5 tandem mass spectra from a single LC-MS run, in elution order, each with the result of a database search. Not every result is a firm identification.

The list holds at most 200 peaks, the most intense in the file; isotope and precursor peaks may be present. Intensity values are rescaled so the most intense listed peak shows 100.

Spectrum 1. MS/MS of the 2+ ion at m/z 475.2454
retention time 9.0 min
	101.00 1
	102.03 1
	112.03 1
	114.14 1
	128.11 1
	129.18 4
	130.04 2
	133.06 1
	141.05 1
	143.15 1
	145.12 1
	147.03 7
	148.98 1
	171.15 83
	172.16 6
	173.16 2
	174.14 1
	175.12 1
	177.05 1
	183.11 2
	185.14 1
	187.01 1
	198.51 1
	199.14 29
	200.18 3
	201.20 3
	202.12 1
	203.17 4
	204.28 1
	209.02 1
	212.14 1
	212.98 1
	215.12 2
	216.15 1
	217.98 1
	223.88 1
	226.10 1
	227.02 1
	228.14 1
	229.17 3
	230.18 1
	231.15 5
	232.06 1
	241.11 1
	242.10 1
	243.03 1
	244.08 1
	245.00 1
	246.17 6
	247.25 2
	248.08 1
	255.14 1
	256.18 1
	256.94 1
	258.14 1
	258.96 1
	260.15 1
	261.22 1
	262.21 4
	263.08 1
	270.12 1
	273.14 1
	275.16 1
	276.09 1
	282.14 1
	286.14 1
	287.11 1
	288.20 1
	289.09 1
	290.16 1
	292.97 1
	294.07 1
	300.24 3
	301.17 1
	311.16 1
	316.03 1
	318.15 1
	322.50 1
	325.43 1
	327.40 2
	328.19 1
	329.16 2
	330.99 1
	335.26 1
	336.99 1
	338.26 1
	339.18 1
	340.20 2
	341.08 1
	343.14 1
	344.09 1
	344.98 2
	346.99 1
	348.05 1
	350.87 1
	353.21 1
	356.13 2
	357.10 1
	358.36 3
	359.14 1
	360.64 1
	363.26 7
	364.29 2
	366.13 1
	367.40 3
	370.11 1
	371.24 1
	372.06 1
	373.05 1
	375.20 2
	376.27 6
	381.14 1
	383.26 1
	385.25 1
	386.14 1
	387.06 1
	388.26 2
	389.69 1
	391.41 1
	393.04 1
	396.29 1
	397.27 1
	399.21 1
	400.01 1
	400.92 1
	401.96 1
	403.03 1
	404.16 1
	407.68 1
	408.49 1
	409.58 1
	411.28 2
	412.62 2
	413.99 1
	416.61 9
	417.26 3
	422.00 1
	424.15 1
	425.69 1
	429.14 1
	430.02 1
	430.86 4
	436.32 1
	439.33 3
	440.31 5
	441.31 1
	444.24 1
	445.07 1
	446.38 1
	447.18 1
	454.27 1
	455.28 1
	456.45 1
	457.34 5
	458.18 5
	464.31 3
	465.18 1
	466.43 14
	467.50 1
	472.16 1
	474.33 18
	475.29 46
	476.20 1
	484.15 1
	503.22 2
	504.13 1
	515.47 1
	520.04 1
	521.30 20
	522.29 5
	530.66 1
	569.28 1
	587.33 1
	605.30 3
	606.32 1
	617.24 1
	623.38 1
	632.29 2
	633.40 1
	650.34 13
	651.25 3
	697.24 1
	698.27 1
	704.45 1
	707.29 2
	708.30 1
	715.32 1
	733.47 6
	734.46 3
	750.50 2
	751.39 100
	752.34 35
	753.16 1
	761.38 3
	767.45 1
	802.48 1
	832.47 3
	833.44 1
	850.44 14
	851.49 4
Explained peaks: y1 = 147.03 | y2 = 262.21 | y3 = 363.26 | y4 = 464.31 | y5 = 521.30 | y6 = 650.34 | y7 = 751.39 | y7++ = 376.27 | y8 = 850.44 | b2 = 199.14 | b3 = 300.24 | y1-H2O = 129.18 | y7-H2O = 733.47 | y8-H2O = 832.47 | b4-H2O = 411.28 | a2 = 171.15 | p-H2O++ = 466.43 | y3 isotope = 364.29 | y4 isotope = 465.18 | y5 isotope = 522.29 | y6 isotope = 651.25 | y7-H2O isotope = 734.46 | y7 isotope = 752.34 | y8-H2O isotope = 833.44 | y8 isotope = 851.49
Top candidate: VVTEGTTDK
Est. probability: 0.99
Matched intensity: 56% | Cleavage: one end was not made by the enzyme

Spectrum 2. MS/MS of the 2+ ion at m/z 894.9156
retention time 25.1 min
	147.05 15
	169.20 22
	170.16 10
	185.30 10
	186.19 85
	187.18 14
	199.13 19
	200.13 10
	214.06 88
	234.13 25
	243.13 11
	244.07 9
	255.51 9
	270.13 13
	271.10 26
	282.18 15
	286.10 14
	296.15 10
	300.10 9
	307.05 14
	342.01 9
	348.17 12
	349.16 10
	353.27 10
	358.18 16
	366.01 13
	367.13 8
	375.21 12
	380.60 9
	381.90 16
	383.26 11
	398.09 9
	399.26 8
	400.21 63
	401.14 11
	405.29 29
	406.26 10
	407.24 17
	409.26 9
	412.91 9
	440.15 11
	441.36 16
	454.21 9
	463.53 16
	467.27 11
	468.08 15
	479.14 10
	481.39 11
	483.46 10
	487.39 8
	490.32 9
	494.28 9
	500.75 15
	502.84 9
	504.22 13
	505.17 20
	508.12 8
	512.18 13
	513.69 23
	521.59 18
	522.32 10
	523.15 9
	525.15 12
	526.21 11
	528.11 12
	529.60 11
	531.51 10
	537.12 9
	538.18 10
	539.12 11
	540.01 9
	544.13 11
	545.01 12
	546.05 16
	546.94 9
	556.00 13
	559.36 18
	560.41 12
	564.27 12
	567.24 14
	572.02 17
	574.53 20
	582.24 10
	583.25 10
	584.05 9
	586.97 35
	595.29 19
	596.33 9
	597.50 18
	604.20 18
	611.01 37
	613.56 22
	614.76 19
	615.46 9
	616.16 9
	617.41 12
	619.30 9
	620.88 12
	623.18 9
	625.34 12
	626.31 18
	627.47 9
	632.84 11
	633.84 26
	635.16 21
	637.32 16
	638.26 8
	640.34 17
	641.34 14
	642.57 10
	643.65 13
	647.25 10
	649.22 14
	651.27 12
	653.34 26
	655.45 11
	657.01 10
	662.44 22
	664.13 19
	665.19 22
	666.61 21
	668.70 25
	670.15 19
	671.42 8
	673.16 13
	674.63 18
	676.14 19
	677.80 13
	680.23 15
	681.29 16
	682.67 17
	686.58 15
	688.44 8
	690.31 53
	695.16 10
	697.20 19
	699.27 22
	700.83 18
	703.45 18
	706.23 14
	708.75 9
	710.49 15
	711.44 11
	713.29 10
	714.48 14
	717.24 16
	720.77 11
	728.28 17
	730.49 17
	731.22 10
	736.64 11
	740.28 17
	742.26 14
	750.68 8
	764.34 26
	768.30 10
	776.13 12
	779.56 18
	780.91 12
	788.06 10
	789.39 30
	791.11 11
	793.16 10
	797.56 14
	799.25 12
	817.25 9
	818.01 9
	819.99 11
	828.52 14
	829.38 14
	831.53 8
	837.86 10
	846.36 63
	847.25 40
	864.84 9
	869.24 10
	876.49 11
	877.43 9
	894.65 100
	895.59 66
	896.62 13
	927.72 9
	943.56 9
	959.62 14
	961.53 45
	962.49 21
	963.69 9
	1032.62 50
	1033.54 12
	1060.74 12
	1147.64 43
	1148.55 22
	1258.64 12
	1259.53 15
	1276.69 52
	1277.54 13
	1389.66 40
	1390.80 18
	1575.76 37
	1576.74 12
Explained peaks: y1 = 147.05 | y2 = 234.13 | y3 = 348.17 | y4 = 405.29 | y5 = 504.22 | y7 = 690.31 | y8 = 789.39 | y9 = 846.36 | y10 = 961.53 | y11 = 1032.62 | y12 = 1147.64 | y13 = 1276.69 | y14 = 1389.66 | y16 = 1575.76 | b2 = 214.06 | b3 = 271.10 | b4 = 400.21 | b4-NH3 = 383.26 | b6-NH3 = 625.34 | b7-NH3 = 740.28 | a2 = 186.19 | a3 = 243.13 | b9 or y10-H2O = 943.56 | b4 isotope = 401.14 | y4 isotope = 406.26 | y9 isotope = 847.25 | y10 isotope = 962.49 | y11 isotope = 1033.54 | y12 isotope = 1148.55 | y13 isotope = 1277.54 | y14 isotope = 1390.80 | y16 isotope = 1576.74
Top candidate: NVGEIEDADGVGQ(+0.98)VGNSK
Est. probability: 0.90
Matched intensity: 29%

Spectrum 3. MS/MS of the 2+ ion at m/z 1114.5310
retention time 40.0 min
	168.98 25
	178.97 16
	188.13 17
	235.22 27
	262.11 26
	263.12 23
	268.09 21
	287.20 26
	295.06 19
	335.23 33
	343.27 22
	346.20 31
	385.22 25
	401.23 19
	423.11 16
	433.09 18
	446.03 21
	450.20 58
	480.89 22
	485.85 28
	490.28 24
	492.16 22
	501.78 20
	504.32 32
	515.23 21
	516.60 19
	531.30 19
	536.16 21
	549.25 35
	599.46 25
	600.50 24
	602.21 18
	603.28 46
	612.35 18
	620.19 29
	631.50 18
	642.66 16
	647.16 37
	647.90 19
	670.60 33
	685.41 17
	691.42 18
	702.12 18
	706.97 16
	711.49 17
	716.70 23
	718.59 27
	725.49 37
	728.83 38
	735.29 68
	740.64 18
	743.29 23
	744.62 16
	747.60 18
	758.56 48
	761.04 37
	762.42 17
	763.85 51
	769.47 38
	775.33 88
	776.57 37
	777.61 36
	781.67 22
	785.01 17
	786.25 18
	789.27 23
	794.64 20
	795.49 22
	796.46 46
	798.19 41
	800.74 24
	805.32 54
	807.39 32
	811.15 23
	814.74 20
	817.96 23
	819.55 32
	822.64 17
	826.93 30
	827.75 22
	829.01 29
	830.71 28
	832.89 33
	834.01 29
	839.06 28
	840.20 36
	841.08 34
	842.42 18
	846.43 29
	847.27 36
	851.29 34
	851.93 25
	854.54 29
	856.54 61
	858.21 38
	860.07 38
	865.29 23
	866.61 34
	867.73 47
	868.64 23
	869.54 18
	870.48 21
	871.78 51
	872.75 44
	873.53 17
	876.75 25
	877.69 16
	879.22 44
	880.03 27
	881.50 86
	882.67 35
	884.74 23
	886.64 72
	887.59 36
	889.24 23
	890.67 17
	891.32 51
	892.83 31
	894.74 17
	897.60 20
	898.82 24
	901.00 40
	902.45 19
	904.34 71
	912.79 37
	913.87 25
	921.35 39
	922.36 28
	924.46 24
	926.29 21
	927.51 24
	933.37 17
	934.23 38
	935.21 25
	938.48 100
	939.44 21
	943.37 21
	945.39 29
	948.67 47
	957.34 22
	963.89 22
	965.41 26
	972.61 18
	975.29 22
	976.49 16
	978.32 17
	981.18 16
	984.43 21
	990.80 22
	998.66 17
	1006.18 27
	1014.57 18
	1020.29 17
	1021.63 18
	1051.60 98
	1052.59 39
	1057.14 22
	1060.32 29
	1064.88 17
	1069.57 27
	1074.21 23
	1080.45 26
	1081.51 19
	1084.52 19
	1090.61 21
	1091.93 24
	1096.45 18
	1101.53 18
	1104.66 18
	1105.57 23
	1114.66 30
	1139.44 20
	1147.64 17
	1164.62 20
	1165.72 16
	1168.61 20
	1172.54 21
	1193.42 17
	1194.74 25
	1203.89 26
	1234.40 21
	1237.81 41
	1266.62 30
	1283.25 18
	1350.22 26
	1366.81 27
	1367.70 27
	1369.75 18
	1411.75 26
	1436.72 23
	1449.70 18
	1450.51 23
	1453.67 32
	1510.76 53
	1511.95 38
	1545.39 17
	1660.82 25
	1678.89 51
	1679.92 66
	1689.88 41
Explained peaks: y2 = 262.11 | y4 = 490.28 | y5 = 603.28 | y7 = 775.33 | y8 = 938.48 | y9 = 1051.60 | y10 = 1164.62 | y12 = 1366.81 | y13 = 1453.67 | y14 = 1510.76 | y16 = 1678.89 | y16++ = 840.20 | y17++ = 897.60 | b5 = 549.25 | y10-NH3 = 1147.64 | y13-NH3 = 1436.72 | y16-H2O = 1660.82 | b5-H2O = 531.30 | b10-NH3 = 945.39 | a2 = 235.22 | y8 isotope = 939.44 | y9 isotope = 1052.59 | y10 isotope = 1165.72 | y12 isotope = 1367.70 | y14 isotope = 1511.95
Top candidate: VYGNDPAGSTTILYGDLNNDK picked at isotope +1
Est. probability: 0.99
Matched intensity: 16%

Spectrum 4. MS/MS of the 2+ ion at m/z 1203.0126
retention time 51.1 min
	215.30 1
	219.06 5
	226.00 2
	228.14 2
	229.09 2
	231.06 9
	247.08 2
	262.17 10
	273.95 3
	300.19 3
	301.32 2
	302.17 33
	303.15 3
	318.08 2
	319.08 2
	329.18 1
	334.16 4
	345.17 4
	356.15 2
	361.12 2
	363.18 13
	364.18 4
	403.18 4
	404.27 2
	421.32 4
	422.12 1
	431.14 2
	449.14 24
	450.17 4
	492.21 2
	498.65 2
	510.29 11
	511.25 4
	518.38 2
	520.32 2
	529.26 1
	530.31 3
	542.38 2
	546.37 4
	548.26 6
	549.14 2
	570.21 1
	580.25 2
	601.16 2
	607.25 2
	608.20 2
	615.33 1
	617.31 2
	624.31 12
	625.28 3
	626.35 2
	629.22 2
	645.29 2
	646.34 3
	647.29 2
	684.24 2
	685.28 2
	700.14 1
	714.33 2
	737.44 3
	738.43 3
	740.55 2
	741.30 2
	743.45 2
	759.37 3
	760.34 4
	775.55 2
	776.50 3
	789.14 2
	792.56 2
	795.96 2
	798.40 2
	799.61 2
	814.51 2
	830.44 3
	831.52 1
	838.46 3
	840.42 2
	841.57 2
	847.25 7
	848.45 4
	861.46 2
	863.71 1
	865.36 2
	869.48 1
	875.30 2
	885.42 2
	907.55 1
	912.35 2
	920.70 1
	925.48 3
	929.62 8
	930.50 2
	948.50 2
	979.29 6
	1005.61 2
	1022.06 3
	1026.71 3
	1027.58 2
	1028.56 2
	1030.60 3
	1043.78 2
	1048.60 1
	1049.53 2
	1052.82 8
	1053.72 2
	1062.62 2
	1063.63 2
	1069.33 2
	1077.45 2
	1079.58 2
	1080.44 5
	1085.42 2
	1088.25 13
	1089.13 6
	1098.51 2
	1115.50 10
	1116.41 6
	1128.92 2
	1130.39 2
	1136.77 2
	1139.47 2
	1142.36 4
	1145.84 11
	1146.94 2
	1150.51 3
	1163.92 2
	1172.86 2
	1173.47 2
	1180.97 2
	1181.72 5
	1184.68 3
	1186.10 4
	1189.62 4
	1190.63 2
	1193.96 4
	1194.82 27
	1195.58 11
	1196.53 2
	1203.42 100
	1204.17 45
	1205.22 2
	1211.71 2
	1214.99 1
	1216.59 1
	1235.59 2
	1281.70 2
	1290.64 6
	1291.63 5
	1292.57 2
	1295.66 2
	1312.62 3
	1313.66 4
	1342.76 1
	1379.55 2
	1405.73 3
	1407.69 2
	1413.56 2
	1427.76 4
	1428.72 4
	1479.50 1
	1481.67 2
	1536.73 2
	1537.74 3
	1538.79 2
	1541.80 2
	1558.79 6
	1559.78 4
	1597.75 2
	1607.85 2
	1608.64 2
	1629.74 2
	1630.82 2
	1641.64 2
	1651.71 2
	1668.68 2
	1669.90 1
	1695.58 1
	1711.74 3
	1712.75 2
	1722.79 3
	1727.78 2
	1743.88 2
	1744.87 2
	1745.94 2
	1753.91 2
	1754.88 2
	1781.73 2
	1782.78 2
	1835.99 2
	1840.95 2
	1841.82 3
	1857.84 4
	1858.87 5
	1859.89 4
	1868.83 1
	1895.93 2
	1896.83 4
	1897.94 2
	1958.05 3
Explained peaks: y2 = 262.17 | y3 = 363.18 | y4 = 510.29 | y5 = 624.31 | y6 = 737.44 | y7 = 838.46 | y8 = 925.48 | y10 = 1189.62 | y11 = 1290.64 | y12 = 1427.76 | y13 = 1558.79 | y14 = 1629.74 | y16 = 1857.84 | y16++ = 929.62 | y19++ = 1088.25 | y20++ = 1145.84 | b2 = 231.06 | b3 = 302.17 | b4 = 449.14 | b5 = 548.26 | b8 = 847.25 | b10 = 1115.50 | b11 = 1216.59 | b12 = 1379.55 | b15 = 1668.68 | b16 = 1781.73 | b17 = 1895.93 | y3-H2O = 345.17 | y5-NH3 = 607.25 | b4-H2O = 431.14 | b5-H2O = 530.31 | b6-NH3 = 645.29 | b7-NH3 = 759.37 | b8-NH3 = 830.44 | b15-NH3 = 1651.71 | a5 = 520.32 | p-H2O++ = 1193.96 | y3 isotope = 364.18 | b4 isotope = 450.17 | y4 isotope = 511.25 | b5 isotope = 549.14 | y5 isotope = 625.28 | b8-NH3 isotope = 831.52 | b10 isotope = 1116.41 | y10 isotope = 1190.63 | y11 isotope = 1291.63 | y13 isotope = 1559.78 | y14 isotope = 1630.82 | b16 isotope = 1782.78 | y16 isotope = 1858.87
Top candidate: DDAFVNNAMDTYTSTLNFTDK plus a sodium ion in place of a proton (+21.982 Da), site not determined
Est. probability: 0.90

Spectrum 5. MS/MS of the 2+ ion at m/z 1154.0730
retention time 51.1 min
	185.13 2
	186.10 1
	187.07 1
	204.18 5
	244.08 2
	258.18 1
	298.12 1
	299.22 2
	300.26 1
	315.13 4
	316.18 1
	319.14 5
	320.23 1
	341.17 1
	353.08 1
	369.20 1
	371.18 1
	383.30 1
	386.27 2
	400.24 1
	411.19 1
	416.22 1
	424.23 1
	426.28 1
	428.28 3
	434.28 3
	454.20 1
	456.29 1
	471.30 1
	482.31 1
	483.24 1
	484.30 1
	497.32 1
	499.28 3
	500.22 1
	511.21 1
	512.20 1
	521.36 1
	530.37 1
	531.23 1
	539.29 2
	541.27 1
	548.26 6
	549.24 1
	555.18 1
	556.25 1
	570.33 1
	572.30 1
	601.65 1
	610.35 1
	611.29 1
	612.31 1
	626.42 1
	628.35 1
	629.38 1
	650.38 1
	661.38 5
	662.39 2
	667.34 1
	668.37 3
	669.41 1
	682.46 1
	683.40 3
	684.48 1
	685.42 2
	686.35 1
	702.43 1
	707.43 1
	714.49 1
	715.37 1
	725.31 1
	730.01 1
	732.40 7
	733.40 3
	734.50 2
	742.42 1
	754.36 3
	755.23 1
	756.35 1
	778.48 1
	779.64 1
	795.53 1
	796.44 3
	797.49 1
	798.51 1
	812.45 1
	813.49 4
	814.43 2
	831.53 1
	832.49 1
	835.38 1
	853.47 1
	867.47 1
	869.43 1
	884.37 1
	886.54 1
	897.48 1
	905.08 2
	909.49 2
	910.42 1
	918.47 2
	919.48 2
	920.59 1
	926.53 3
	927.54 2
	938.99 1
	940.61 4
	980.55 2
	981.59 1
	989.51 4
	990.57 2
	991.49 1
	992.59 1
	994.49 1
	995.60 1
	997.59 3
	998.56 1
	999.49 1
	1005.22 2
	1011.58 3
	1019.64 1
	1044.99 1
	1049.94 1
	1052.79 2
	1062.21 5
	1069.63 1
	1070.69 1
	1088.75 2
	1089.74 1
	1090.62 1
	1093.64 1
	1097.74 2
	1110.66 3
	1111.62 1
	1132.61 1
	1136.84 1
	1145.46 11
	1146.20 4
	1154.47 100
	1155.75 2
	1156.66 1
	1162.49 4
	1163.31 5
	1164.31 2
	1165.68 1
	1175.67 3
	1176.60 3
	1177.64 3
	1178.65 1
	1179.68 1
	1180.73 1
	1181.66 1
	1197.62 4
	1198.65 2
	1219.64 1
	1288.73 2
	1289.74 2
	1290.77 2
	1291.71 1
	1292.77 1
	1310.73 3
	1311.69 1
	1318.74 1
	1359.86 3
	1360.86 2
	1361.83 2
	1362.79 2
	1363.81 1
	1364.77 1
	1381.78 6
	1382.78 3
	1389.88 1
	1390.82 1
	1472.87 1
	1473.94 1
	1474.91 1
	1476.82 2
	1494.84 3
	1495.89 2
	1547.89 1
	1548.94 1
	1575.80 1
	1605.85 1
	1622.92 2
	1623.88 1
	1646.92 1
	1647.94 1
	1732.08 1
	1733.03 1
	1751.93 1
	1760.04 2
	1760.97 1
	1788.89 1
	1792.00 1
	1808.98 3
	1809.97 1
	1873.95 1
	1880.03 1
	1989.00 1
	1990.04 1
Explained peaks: no assignments
Top candidate: unidentified

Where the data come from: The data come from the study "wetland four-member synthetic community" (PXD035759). A four-species synthetic wetland community (cellulolytic fermenter, sulfate reducer, hydrogenotrophic and acetoclastic methanogens) was grown on cellulose for 7 days, with or without daily sulfate addition, to study cross-feeding and the response to sulfate intrusion. Cell pellets lysed in SDS/DTT buffer at 60 °C, TCA/acetone precipitation, filter-aided sample preparation with Trypsin/LysC digestion; 2D-LC-MS/MS, label-free, on an Orbitrap instrument. Recorded for this sample: organism: Ruminiclostridium cellulolyticum + Desulfovibrio vulgaris + Methanospirillum hungatei + Methanosaeta concilii; strain: H10 + Hildenborough + JF-1 + GP6; material: cells (quad-culture cell pellet); medium: modified VM medium with 10 g/L cellulose. Peptides were produced with trypsin as the protease. Spectra were recorded on LTQ Orbitrap Elite using HCD fragmentation. The fragment scans are low resolution (about ±0.5 m/z).